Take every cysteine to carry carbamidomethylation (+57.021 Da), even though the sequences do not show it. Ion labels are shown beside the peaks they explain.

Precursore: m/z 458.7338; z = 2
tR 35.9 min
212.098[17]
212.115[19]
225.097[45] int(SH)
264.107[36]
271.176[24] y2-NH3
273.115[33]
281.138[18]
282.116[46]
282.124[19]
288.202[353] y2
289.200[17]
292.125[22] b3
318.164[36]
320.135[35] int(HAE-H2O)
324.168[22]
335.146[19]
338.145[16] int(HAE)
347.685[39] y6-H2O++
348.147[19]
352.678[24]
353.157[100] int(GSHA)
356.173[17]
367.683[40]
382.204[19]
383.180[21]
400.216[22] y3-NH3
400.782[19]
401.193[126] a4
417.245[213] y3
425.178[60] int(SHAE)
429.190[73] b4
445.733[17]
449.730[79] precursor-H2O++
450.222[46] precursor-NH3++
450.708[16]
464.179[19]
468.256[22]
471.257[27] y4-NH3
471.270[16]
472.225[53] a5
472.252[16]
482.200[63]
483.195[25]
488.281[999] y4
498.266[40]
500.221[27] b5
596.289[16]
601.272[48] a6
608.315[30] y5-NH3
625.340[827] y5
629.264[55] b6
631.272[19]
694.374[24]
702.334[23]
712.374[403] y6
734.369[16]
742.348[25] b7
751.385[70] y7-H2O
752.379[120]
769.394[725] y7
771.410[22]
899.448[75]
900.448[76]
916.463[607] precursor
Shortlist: {"FGSHAELR": "99%"}
Mods: none | Theoretical neutral mass: 915.4563 Da | Intensity explained: 83% | Bonds covered: 7 of 7 | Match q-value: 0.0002 | Protein match: Catalase-peroxidase (katG, O31066) | Protein positions: 684-691 | Species: Caulobacter vibrioides | Order taken from the database: none

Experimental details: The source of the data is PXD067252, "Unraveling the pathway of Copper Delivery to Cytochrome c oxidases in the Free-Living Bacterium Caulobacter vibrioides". The sample was obtained from Caulobacter vibrioides NA1000. The peptides come from proteins digested with trypsin. Tandem mass spectra were obtained on timsTOF Pro.